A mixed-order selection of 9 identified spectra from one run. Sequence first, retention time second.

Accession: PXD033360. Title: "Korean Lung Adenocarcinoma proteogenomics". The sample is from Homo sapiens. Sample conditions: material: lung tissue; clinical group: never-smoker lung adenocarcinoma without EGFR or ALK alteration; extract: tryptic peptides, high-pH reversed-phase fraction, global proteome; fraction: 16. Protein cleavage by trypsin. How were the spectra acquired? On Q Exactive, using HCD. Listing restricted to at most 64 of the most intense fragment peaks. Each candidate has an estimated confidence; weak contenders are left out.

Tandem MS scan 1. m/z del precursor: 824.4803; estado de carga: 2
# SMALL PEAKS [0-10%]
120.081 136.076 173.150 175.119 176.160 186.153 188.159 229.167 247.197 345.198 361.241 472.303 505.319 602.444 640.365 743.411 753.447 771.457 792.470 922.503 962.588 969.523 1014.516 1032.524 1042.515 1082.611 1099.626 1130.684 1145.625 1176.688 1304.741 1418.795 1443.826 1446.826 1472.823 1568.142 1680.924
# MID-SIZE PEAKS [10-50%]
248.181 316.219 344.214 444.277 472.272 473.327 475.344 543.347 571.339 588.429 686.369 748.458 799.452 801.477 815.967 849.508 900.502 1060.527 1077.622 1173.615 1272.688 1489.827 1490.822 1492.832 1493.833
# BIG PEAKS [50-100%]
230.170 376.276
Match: [+229.1629]-NQVS[+27.9949]LTC[+57.0215]LVK[+229.1629] [fairly confident]
Ions assigned:
whole tag	230.170
y1	376.276
b2	472.272
b1	344.214
y2	475.344
b3	571.339
y4	748.458
a2	444.277
b7	1060.527
y7	1077.622
b4	686.369
b8	1173.615
b9	1272.688
b6	900.502
b5	799.452
parent-NH3^2	815.967
a1	316.219
y5	849.508
y3	588.429
a3	543.347
a8	1145.625
y8	1176.688
b7-H2O	1042.515
y6	962.588
y9	1304.741
a5	771.457
Recorded at 148.0 min

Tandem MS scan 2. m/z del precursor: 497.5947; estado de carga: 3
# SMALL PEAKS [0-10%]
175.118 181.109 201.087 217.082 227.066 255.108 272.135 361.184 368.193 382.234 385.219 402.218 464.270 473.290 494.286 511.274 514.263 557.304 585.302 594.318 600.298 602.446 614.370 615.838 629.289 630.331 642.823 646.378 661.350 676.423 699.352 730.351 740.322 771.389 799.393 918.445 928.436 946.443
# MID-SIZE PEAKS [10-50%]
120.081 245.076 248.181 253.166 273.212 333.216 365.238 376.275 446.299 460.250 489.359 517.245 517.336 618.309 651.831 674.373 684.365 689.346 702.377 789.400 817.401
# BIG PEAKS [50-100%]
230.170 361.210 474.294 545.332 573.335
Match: [+229.1629]-MLAEDELRDAV [confident]
Ions assigned:
b2	474.294
b1	361.210
b3	545.332
whole tag	230.170
y5	573.335
b5	789.400
y4	460.250
y6	702.377
a2	446.299
a1	333.216
y7	817.401
b9^2	651.831
b4	674.373
a3	517.336
int(ED)	245.076
y6-H2O	684.365
int(LRD)	385.219
y8-H2O	928.436
int(ED-CO)	217.082
int(DELR)	514.263
b8^2	594.318
int(ED-H2O)	227.066
b6	918.445
b9-H2O^2	642.823
a4	646.378
int(RD)	272.135
y8	946.443
int(AE)	201.087
y7-H2O	799.393
b5-H2O	771.389
Recorded at 151.5 min

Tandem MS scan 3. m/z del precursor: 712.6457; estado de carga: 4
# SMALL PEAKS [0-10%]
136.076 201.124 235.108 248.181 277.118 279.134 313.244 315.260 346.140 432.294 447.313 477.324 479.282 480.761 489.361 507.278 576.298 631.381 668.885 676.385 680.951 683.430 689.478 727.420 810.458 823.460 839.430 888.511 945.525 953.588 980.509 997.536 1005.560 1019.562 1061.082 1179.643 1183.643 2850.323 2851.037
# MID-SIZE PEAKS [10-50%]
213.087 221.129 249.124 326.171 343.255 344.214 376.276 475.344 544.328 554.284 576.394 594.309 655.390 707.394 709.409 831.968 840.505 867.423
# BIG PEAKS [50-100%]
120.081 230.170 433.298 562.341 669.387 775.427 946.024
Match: [+229.1629]-NYSLC[+57.0215]LK[+229.1629]PDLLDFTFEGK[+229.1629] [confident]
Ions assigned:
y2	433.298
b7^2	669.387
whole tag	230.170
immonium F	120.081
y3	562.341
b9^2	775.427
b12^2	946.024
y1	376.276
y4	709.409
b3	594.309
b10^2	831.968
int(PD)	213.087
int(PDL)	326.171
b4	707.394
b1	344.214
b5	867.423
int(FT-CO)	221.129
int(FT)	249.124
y3-H2O	544.328
int(PDLLD)	554.284
b2	507.278
b11^2	888.511
y5	810.458
b6	980.509
b10-NH3^2	823.460
b14-H2O^2	1061.082
immonium Y	136.076
b3-H2O	576.298
int(FE)	277.118
b13^2	1019.562
int(C[+57.0215]LK[+229.1629])	631.381
a2	479.282
int(SL)	201.124
int(LK[+229.1629]PD)	683.430
a5	839.430
Recorded at 172.0 min

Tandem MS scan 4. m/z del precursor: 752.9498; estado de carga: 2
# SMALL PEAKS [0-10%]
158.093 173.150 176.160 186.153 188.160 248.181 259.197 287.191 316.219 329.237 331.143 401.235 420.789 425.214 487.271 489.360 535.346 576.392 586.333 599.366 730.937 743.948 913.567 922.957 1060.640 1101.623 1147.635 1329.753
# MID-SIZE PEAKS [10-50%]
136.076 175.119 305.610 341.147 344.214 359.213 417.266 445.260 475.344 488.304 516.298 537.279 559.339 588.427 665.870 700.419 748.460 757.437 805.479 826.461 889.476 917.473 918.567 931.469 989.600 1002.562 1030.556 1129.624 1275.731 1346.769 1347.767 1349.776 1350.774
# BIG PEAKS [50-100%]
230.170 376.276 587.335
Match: [+229.1629]-GGTAALGC[+57.0215]LVK[+229.1629] [confident]
Ions assigned:
whole tag	230.170
y1	376.276
b5	587.335
b4	516.298
y5	805.479
b6	700.419
b8	917.473
y2	475.344
b9	1030.556
b3	445.260
b7	757.437
y6	918.567
y7	989.600
b10	1129.624
a8	889.476
y3	588.427
a4	488.304
a3	417.266
y4	748.460
b2	344.214
a5	559.339
a9	1002.562
b1	287.191
parent-H2O^2	743.948
y8	1060.640
int(LGC[+57.0215])	331.143
a2	316.219
a1	259.197
a10	1101.623
Recorded at 140.8 min

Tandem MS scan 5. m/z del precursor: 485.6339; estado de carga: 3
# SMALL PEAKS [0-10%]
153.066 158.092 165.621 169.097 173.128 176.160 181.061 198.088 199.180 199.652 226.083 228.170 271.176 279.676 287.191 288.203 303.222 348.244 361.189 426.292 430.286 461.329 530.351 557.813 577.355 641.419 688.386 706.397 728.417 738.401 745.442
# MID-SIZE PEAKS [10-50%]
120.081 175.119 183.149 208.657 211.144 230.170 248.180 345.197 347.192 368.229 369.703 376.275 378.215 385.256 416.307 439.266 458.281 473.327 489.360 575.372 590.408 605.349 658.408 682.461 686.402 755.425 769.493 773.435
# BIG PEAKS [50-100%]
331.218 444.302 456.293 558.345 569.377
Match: [+229.1629]-TINQSLLAPLR [confident]
Ions assigned:
y5	569.377
b3	558.345
y4	456.293
b2	444.302
b1	331.218
y3-NH3	368.229
y3	385.256
y1	175.119
y6	682.461
b5-H2O	755.425
whole tag	230.170
b5	773.435
b4	686.402
y7	769.493
a2	416.307
int(PL-CO)	183.149
y4-NH3	439.266
int(PL)	211.144
a4	658.408
y2-NH3	271.176
a1	303.222
a3	530.351
y1-NH3	158.092
a5	745.442
int(AP)	169.097
b2-H2O	426.292
y2	288.203
Recorded at 151.6 min

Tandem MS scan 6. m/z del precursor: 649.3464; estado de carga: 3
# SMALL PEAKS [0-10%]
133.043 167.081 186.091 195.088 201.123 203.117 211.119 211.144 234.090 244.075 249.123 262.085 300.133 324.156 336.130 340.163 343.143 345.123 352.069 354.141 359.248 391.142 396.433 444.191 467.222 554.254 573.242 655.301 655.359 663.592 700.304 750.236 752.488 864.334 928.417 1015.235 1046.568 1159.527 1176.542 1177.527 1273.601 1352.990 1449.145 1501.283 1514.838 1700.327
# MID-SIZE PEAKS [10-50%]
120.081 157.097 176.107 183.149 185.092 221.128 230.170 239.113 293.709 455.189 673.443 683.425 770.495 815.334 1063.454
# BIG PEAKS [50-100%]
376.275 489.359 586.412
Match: FTC[+57.0215]TVTHTDLPSPLK[+229.1629] [confident]
Ions assigned:
y3	586.412
y1	376.275
y2	489.359
immonium F	120.081
y4	673.443
y3^2	293.709
y5	770.495
a2	221.128
whole tag	230.170
b9	1063.454
int(LP-CO)	183.149
int(THTD)	455.189
int(TH)	239.113
int(PS-CO)	157.097
int(PS)	185.092
int(HTD)	354.141
int(TC[+57.0215])	262.085
b2	249.123
immonium C(cam)	133.043
int(HTDL)	467.222
int(PS-H2O)	167.081
b3-H2O	391.142
b10	1176.542
int(LP)	211.144
int(TH-CO)	211.119
y5-H2O	752.488
int(TV)	201.123
y1-NH3	359.248
int(THT)	340.163
int(TC[+57.0215]-H2O)	244.075
int(HTD-H2O)	336.130
int(TC[+57.0215]-CO)	234.090
Recorded at 128.8 min

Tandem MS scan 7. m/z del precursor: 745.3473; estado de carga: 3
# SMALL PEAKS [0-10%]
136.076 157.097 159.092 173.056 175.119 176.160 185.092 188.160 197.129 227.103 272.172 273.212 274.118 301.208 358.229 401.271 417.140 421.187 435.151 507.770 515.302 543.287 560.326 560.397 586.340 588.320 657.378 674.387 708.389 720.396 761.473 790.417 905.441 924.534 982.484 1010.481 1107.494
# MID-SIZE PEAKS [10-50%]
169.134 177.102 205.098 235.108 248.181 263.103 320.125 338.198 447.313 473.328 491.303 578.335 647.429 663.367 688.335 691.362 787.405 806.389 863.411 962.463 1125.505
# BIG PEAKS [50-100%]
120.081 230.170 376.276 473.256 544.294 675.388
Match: [+229.1629]-AGDAFDGFDFGDDPSDK[+229.1629] [confident]
Ions assigned:
immonium F	120.081
y4	675.388
y1	376.276
b3	473.256
whole tag	230.170
b4	544.294
b6	806.389
b7	863.411
y3	578.335
b9	1125.505
b5	691.362
y2	491.303
y4^2	338.198
int(FD)	263.103
int(FD-CO)	235.108
int(FDG)	320.125
a5	663.367
y7	962.463
int(GF-CO)	177.102
int(GF)	205.098
b1	301.208
a8	982.484
y5	790.417
int(DGFD)	435.151
b8	1010.481
a1	273.212
int(PS)	185.092
y4-H2O	657.378
y6	905.441
int(GD)	173.056
y3-H2O	560.326
b2	358.229
b9-H2O	1107.494
int(PS-CO)	157.097
Recorded at 164.2 min

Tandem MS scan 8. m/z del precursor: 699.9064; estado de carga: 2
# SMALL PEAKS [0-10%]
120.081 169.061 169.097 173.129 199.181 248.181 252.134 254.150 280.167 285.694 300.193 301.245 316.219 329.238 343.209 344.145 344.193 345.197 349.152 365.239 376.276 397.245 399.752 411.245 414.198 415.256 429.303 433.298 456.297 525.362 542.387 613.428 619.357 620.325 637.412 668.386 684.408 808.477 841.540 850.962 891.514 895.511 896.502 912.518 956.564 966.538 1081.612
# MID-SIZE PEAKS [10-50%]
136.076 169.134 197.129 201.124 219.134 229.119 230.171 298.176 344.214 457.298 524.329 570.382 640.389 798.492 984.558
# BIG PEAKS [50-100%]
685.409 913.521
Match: [+229.1629]-NLLDIDAPVTV [confident]
Ions assigned:
b6	913.521
b4	685.409
b7	984.558
int(PV-CO)	169.134
b2	457.298
b3	570.382
y2	219.134
whole tag	230.171
b1	344.214
int(PV)	197.129
y2-H2O	201.124
int(PVT)	298.176
b5	798.492
int(LD)	229.119
int(PVT-H2O)	280.167
a2	429.303
y4	415.256
a7	956.564
int(DID)	344.145
a3	542.387
b6-NH3	896.502
int(AP)	169.097
b8	1081.612
y4-H2O	397.245
y3-H2O	300.193
b4-NH3	668.386
b6-H2O	895.511
a1	316.219
Recorded at 176.3 min

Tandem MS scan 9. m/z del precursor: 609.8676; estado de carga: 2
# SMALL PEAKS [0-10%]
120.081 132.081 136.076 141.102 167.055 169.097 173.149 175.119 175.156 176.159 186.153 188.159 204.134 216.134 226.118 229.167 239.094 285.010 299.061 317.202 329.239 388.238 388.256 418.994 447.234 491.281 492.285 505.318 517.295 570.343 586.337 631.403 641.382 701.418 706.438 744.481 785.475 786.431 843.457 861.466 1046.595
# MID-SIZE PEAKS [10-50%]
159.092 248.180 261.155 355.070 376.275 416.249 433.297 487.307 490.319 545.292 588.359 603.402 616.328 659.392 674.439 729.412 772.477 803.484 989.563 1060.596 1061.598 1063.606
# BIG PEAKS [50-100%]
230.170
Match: [+229.1629]-WEALGGK[+229.1629] [confident]
Ions assigned:
whole tag	230.170
y3	490.319
b2	545.292
b3	616.328
y5	674.439
y1	376.275
y4	603.402
immonium W	159.092
b1	416.249
y6	803.484
b4	729.412
y2	433.297
a2	517.295
b5	786.431
a1	388.256
a4	701.418
y6-H2O	785.475
b6	843.457
Recorded at 141.3 min